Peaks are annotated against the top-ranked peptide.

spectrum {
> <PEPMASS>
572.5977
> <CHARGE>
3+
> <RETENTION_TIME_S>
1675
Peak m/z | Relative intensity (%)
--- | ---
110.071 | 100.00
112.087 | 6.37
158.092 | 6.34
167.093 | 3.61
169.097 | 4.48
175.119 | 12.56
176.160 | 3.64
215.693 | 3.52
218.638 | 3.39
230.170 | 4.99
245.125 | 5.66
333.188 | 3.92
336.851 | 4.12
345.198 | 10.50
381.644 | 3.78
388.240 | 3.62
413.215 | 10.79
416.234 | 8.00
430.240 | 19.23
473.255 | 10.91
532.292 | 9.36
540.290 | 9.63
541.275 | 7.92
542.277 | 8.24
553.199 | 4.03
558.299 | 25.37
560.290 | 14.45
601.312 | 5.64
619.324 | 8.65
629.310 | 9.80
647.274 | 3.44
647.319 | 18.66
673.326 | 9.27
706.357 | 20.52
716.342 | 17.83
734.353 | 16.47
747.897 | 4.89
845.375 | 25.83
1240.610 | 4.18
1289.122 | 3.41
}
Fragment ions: y1 +R at 175.12, y3 +AS at 333.19, y4 +P at 430.24, y5 +Q at 558.30, y6 +D at 673.33, y8 +GD at 845.38, b1 +[+229.1629]-D at 345.20, b2 +A at 416.23, b3 +G at 473.26, b4 +S at 560.29, b5 +S at 647.32, b6 +S at 734.35, y1-17 at 158.09, y2-17 at 245.13, y4-17 at 413.22, y5-18 at 540.29, y5-17 at 541.28, b4-18 at 542.28, b5-18 at 629.31, b6-18 at 716.34, a2 at 388.24, a4 at 532.29, a5 at 619.32, a6 at 706.36, PA internal at 169.10, imm(H) at 110.07, imm(R-17) at 112.09, whole tag at 230.17
Proposed peptide: [+229.1629]-DAGSSSHGDDQPASR
Estimated probability: 0.99
Elemental formula: C64[13C]4H107N22[15N]O29 | Calculated monoisotopic mass: 1714.7710 Da | Bonds covered: 12 of 14 | From protein: Katanin-interacting protein (KATNIP, O60303) | Residues: 860-874 | Taxon: Homo sapiens

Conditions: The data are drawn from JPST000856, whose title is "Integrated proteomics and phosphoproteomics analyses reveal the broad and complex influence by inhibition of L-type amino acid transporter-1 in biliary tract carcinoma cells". Sampled organism(s): Homo sapiens. Sample details: strain: KKU-100; material: biliary tract cancer cells; extract: whole proteome. Digestion: trypsin. Mass spectrometer used: Q Exactive.